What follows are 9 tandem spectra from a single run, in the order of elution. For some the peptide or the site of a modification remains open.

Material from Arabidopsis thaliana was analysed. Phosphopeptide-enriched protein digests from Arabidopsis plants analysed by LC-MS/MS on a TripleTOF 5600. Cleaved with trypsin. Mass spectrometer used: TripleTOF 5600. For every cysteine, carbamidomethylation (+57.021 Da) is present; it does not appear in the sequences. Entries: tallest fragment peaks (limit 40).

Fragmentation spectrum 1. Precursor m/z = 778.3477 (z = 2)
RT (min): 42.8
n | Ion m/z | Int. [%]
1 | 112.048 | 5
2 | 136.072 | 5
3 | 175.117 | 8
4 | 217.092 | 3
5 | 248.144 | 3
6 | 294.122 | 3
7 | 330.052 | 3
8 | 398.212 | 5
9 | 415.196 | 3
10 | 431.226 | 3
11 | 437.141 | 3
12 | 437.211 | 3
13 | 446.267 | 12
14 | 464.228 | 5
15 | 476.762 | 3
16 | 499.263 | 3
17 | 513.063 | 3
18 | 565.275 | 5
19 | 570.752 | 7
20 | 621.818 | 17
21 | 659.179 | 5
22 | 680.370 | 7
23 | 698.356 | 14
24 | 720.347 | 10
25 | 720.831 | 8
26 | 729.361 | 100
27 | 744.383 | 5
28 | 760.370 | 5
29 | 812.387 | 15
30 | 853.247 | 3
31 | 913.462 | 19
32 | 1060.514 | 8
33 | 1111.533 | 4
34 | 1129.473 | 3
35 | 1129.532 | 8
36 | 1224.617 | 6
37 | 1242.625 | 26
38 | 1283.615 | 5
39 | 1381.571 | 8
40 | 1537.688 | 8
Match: SQLS(+79.97)FTNHDSLAR, probability 98%
Ion assignments:
175.117 → y1
446.267 → y4
698.356 → y6
812.387 → y7
913.462 → y8
1060.514 → y9
1381.571 → b12
1129.532 → y10-98
565.275 → y10-98^2+
1242.625 → y11-98
621.818 → y11-98^2+
760.370 → b7-98
1283.615 → b12-98
729.361 → p-98^2+

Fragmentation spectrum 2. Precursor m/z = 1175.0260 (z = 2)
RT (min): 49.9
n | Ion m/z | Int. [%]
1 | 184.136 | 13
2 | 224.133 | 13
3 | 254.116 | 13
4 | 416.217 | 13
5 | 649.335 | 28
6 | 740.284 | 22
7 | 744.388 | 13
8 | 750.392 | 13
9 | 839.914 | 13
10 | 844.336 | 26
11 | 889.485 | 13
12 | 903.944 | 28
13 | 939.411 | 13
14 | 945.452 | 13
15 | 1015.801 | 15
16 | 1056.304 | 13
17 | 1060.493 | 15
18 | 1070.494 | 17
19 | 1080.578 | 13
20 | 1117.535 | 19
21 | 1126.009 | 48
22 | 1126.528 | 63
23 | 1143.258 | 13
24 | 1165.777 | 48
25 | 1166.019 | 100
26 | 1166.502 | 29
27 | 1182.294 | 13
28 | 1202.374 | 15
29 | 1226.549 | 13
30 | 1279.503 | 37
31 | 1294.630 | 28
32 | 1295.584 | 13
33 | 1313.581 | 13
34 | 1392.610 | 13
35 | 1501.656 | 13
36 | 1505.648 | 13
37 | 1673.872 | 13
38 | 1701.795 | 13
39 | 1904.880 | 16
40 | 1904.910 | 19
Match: DNNTPSQSIISS(+79.97)STSTM(+15.99)QNLK, probability 25%; alternatively DNNTPSQSIISSS(+79.97)TSTM(+15.99)QNLK, probability 25%; alternatively DNNTPSQSIIS(+79.97)SSTSTM(+15.99)QNLK, probability 15%; alternatively DNNTPSQSIISSSTS(+79.97)TM(+15.99)QNLK, probability 10%
Positional isomers that this scan does not fully resolve.
Ion assignments (first sequence):
649.335 → y5
750.392 → y6
1279.503 → y11
1392.610 → y12
1904.880 → y17
1060.493 → y19^2+
844.336 → b8
1070.494 → b10
1294.630 → y12-98
903.944 → y17-98^2+
740.284 → b7-17
939.411 → b9-18
1226.549 → b12-98
1313.581 → b13-98
1501.656 → b15-98
1126.009 → p-98^2+
1166.019 → p-18^2+
1166.502 → p-17^2+
416.217 → int(SQSI)

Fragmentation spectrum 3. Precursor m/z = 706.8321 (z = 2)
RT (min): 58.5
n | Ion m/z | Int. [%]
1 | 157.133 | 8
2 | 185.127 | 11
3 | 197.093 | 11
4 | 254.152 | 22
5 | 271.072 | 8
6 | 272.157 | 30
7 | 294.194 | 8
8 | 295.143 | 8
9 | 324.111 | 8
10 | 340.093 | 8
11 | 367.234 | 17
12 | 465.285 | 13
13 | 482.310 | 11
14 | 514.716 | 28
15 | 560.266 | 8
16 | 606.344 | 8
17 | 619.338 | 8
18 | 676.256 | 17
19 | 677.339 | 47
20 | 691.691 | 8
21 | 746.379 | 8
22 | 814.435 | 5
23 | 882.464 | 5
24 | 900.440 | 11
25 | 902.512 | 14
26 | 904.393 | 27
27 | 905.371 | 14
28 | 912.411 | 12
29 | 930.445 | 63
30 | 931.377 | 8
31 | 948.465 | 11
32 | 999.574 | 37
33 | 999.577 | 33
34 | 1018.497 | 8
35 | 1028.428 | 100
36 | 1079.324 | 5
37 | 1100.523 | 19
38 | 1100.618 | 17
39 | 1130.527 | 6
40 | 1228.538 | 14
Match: AISLPSS(+79.97)PQNYR, probability 75%; alternatively AISLPS(+79.97)SPQNYR, probability 15%
Positional isomers that this scan does not fully resolve.
Ion assignments (first sequence):
677.339 → y5
931.377 → y7
1028.428 → y8
514.716 → y8^2+
1228.538 → y10
185.127 → b2
272.157 → b3
930.445 → y8-98
254.152 → b3-18
367.234 → b4-18
157.133 → a2

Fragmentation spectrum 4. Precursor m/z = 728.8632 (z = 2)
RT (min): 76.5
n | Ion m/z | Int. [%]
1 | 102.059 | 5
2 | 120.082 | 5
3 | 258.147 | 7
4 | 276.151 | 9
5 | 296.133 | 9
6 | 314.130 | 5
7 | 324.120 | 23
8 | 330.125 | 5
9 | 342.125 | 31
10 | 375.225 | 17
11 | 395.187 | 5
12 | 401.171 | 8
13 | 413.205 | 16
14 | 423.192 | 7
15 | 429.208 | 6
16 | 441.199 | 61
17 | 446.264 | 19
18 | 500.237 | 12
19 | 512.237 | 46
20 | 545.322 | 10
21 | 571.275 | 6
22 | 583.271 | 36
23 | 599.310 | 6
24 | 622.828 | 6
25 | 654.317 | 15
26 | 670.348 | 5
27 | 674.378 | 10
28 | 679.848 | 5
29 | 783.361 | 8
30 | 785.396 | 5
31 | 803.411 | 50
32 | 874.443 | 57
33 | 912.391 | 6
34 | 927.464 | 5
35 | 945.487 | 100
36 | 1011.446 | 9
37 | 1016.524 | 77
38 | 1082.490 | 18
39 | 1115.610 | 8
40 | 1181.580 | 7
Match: (-17.03)-QTEVAAAEEVAVEK, probability 99%
Ion assignments:
276.151 → y2
375.225 → y3
446.264 → y4
545.322 → y5
674.378 → y6
803.411 → y7
874.443 → y8
945.487 → y9
1016.524 → y10
1115.610 → y11
622.828 → y12^2+
342.125 → b3
441.199 → b4
512.237 → b5
583.271 → b6
654.317 → b7
783.361 → b8
912.391 → b9
1011.446 → b10
1082.490 → b11
1181.580 → b12
258.147 → y2-18
785.396 → y7-18
429.208 → y8-17^2+
927.464 → y9-18
324.120 → b3-18
423.192 → b4-18
314.130 → a3
413.205 → a4

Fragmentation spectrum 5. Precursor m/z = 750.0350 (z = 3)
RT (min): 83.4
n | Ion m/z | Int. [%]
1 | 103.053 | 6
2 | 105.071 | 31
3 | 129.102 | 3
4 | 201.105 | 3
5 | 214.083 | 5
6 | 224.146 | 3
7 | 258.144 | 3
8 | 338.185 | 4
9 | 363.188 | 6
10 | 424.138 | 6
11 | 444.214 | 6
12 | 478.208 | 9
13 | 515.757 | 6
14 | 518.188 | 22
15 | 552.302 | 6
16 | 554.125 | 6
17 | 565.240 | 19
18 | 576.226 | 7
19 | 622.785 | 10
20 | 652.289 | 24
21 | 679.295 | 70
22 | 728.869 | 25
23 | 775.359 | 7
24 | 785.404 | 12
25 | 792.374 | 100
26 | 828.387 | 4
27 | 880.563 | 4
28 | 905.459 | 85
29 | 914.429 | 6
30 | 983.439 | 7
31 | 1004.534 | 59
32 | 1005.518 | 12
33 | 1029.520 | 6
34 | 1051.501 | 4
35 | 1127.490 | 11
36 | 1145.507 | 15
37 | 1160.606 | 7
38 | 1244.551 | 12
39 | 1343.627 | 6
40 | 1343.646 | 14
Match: LQTHS(+79.97)GPLSSGVVLINSDSEK, probability 60%; alternatively LQT(+79.97)HSGPLSSGVVLINSDSEK, probability 30%; alternatively LQTHSGPLS(+79.97)SGVVLINSDSEK, probability 5%
Positional isomers that this scan does not fully resolve.
Ion assignments (first sequence):
363.188 → y3
478.208 → y4
565.240 → y5
679.295 → y6
792.374 → y7
905.459 → y8
1004.534 → y9
552.302 → y10^2+
1160.606 → y11
914.429 → b8
1145.507 → b11
1244.551 → b12
622.785 → b12^2+
1343.627 → b13
728.869 → b14^2+
785.404 → b15^2+
1051.501 → b20^2+
129.102 → y1-18
258.144 → y2-18
775.359 → y7-17
983.439 → b9-18
1127.490 → b11-18

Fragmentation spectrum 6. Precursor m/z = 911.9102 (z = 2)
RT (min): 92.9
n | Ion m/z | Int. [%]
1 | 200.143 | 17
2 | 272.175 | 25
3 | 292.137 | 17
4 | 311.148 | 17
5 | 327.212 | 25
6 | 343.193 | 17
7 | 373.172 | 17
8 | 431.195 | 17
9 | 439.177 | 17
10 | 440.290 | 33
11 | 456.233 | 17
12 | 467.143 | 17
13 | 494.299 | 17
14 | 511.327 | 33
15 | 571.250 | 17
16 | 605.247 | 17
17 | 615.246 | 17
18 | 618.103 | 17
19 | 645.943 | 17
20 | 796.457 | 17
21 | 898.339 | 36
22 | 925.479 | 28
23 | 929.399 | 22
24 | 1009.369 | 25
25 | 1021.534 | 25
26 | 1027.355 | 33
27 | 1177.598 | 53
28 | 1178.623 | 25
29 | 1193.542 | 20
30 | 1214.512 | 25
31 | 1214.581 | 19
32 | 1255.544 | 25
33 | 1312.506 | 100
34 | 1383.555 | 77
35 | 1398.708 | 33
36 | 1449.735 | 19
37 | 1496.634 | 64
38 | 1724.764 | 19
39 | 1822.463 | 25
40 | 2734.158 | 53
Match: NLVLAGDIEADASDS(+79.97)PR, probability 85%
Ion assignments:
272.175 → y2
439.177 → y3
898.339 → y8
1312.506 → y12
1383.555 → y13
1496.634 → y14
440.290 → b4
511.327 → b5
796.457 → b8
456.233 → y4-98
929.399 → y9-98
1009.369 → y9-18
1214.512 → y12-98
494.299 → b5-17
200.143 → a2

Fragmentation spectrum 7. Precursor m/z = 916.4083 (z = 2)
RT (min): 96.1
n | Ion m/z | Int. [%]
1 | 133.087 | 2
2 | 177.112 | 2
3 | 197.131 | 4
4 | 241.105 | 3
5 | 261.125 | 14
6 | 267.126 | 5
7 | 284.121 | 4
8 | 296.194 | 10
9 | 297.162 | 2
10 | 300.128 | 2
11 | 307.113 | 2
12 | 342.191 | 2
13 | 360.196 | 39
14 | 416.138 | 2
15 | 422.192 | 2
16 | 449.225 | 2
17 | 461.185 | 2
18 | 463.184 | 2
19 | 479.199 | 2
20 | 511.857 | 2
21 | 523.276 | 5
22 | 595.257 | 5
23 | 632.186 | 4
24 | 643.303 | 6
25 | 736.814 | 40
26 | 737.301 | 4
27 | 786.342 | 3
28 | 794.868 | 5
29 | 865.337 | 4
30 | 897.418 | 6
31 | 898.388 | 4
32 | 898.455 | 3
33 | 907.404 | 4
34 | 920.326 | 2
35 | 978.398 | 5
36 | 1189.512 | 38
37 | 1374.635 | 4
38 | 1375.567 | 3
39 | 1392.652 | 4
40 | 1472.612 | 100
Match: M(+15.99)LVPGEPNISY(+79.97)ICSR, probability 65%; alternatively M(+15.99)LVPGEPNISYICS(+79.97)R, probability 20%; alternatively M(+15.99)LVPGEPNIS(+79.97)YICSR, probability 5%
Positional isomers that this scan does not fully resolve.
Ion assignments (first sequence):
865.337 → y6
978.398 → y7
1189.512 → y9
595.257 → y9^2+
1375.567 → y11
1472.612 → y12
736.814 → y12^2+
786.342 → y13^2+
261.125 → b2
360.196 → b3
643.303 → b6
296.194 → b3-64
342.191 → b3-18
1392.652 → b12-18
907.404 → p-18^2+

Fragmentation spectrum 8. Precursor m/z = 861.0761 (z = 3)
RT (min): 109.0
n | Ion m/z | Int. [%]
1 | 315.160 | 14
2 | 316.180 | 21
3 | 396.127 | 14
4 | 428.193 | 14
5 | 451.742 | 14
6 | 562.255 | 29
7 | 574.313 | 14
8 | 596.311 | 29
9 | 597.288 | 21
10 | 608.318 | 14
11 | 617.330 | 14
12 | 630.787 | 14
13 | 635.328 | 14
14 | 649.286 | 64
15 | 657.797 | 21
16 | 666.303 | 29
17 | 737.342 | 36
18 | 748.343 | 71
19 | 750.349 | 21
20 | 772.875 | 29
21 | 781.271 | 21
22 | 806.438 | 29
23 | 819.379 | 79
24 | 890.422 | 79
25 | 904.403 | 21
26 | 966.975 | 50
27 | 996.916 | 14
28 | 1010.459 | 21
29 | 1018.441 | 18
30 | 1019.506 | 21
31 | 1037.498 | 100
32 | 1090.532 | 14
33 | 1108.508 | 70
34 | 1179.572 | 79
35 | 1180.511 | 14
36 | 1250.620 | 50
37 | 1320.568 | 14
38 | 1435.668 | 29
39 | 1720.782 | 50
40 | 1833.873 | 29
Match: RSAPTT(+79.97)PINQNAAAAFAAVSEEER, probability 60%; alternatively RS(+79.97)APTTPINQNAAAAFAAVSEEER, probability 20%; alternatively RSAPT(+79.97)TPINQNAAAAFAAVSEEER, probability 20%
Positional isomers that this scan does not fully resolve.
Ion assignments (first sequence):
562.255 → y4
649.286 → y5
748.343 → y6
819.379 → y7
890.422 → y8
1037.498 → y9
1108.508 → y10
1179.572 → y11
1250.620 → y12
1435.668 → y14
630.787 → b11^2+
666.303 → b12^2+
737.342 → b14^2+
772.875 → b15^2+
1833.873 → b18
966.975 → b19^2+
1090.532 → y10-18
596.311 → b6-98
806.438 → b8-98
617.330 → b12-98^2+
657.797 → b12-17^2+
428.193 → int(NQNA)

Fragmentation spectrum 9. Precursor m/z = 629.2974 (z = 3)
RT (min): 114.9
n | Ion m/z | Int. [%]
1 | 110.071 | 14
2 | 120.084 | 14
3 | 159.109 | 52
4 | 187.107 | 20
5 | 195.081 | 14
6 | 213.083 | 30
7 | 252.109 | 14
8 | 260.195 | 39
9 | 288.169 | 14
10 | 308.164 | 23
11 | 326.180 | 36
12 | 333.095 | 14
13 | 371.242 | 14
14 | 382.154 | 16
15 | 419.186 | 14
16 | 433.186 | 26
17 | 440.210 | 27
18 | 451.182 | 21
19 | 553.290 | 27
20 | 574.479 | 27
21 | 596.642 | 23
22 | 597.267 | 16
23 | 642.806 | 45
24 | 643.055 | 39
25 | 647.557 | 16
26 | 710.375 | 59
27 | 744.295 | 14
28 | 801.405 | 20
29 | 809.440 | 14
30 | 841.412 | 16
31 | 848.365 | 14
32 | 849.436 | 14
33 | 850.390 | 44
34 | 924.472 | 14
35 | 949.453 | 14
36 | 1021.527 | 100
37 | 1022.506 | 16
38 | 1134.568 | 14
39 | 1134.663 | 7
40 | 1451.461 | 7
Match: SVS(+79.97)FNHLPDVGYTELK, probability 90%
Ion assignments:
260.195 → y2
710.375 → y6
809.440 → y7
924.472 → y8
1021.527 → y9
850.390 → y14^2+
187.107 → b2
433.186 → b7^2+
801.405 → y14-98^2+
596.642 → p-98^3+
451.182 → int(GYTE)
110.071 → imm. H